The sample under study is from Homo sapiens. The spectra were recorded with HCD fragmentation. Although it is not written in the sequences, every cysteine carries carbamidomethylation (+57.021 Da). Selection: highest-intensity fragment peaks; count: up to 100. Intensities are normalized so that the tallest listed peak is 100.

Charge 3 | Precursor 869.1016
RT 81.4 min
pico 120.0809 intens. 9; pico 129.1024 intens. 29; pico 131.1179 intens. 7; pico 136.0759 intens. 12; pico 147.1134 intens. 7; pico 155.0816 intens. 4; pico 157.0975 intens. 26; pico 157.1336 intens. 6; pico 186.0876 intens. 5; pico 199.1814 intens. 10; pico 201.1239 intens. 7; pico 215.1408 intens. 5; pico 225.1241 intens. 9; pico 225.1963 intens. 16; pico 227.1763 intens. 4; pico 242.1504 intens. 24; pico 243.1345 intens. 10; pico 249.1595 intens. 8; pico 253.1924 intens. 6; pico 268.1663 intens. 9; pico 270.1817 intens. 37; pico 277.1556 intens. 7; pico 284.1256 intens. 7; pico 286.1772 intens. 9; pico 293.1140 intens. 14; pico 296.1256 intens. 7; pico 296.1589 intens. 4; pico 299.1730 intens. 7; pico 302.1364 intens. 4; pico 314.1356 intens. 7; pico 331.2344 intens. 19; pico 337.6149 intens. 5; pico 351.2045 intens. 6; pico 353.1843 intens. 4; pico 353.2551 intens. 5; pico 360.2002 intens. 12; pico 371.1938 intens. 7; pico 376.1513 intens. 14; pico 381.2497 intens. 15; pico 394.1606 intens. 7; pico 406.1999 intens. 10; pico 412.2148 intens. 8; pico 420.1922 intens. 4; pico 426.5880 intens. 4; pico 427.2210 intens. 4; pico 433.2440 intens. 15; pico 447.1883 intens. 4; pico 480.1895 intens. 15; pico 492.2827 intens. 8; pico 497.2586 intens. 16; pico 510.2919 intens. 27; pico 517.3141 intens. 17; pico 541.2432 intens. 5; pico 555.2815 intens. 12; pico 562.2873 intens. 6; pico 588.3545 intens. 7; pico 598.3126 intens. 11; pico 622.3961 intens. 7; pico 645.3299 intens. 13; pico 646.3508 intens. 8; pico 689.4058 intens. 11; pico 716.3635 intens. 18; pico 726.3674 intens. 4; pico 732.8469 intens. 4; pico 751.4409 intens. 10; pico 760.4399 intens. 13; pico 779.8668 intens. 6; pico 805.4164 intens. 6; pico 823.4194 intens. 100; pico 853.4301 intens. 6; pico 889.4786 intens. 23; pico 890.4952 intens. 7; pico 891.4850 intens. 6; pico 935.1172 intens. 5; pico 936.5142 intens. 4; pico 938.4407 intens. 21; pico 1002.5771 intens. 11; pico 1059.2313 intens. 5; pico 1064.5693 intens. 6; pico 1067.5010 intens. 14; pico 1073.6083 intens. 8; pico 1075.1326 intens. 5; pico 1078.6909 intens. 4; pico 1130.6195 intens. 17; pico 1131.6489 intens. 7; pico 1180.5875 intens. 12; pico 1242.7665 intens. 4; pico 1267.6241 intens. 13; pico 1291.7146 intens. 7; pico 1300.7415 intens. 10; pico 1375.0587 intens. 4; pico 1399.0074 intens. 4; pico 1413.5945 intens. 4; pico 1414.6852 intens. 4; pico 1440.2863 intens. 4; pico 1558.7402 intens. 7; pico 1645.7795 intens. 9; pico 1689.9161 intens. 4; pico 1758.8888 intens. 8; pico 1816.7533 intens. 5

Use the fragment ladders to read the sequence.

Precursor neutral mass is 2604.283 Da (m/z 869.1016, charge state 3+).

From a start of water plus a proton (19.018), the y ions read from the C-terminal end:
y ion 360.2002: +341.1824 = a stretch that the mass alone does not identify
y ion 497.2586: +137.0584 = H
y ion 598.3126: +101.0540 = T
y ion 726.3674: +128.0548 = Q
y ion 823.4194: +97.0520 = P
y ion 938.4407: +115.0213 = D
y ion 1067.5010: +129.0603 = E
y ion 1180.5875: +113.0865 = L/I
y ion 1267.6241: +87.0366 = S
y ion 1414.6852: +147.0611 = F
y ion 1558.7402: +144.0550 = a gap that could be G + S
y ion 1645.7795: +87.0393 = S
Beyond the last y ion, up to the whole peptide (MH+): 959.51 = a stretch that the mass alone does not identify

Reading from the N-terminal end, the b series starts at a proton (1.007):
b ion 157.0975: +156.0902 = a gap that could be R, or G + V
b ion 270.1817: +113.0842 = L/I
b ion 433.2440: +163.0623 = Y
b ion 562.2873: +129.0433 = E

Given the precursor mass, the b ion at 562.2873 and the y ion at 1645.7795 break bonds that are 398.23 apart: a stretch that the mass alone does not identify

That gives (156.0902 Da)LYE(398.23 Da)S(144.0550 Da)FSLEDPQTH(341.1824 Da); these steps do not settle the rest. Leu and Ile weigh the same, so both are written L.

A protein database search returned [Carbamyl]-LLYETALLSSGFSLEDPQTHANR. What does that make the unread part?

156.0902: [Carbamyl]-L, 156.090 by calculation
398.23: TALL, 398.253 by calculation
144.0550: SG, 144.053 by calculation
341.1824: ANR, 341.181 by calculation
Calculated mass 2604.282 Da; observed 2604.283 Da.

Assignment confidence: 99%
Labelled peaks: 120.0809 (F immonium), 129.1024 (a(1)), 136.0759 (Y immonium), 157.0975 (b(1)), 268.1663 (internal TAL-H2O), 270.1817 (b(2)), 284.1256 (internal ETA-H2O), 286.1772 (internal TAL), 302.1364 (internal ETA), 360.2002 (y(3)), 376.1513 (internal YET-H2O), 394.1606 (internal YET), 406.1999 (internal LYE), 412.2148 (y(7)^2), 433.2440 (b(3)), 497.2586 (y(4)), 562.2873 (b(4)), 598.3126 (y(5)), 645.3299 (b(5)-H2O), 716.3635 (b(6)-H2O), 726.3674 (y(6)), 779.8668 (y(14)^2), 805.4164 (y(7)-H2O), 823.4194 (y(7)), 938.4407 (y(8)), 1067.5010 (y(9)), 1180.5875 (y(10)), 1267.6241 (y(11)), 1414.6852 (y(12)), 1558.7402 (y(14)), 1645.7795 (y(15))
Looks chimeric with: LQPGLLEPSELQGLGALEATAWALK (3+, m/z 869.15): 147.1134 (y(1)), 242.1504 (b(2)), 331.2344 (y(3)), 517.3141 (y(4)), 588.3545 (y(5)), 622.3961 (b(6)), 689.4058 (y(6)), 751.4409 (b(7)), 760.4399 (y(7)), 889.4786 (y(8)), 1064.5693 (b(10)), 1073.6083 (y(10)), 1130.6195 (y(11))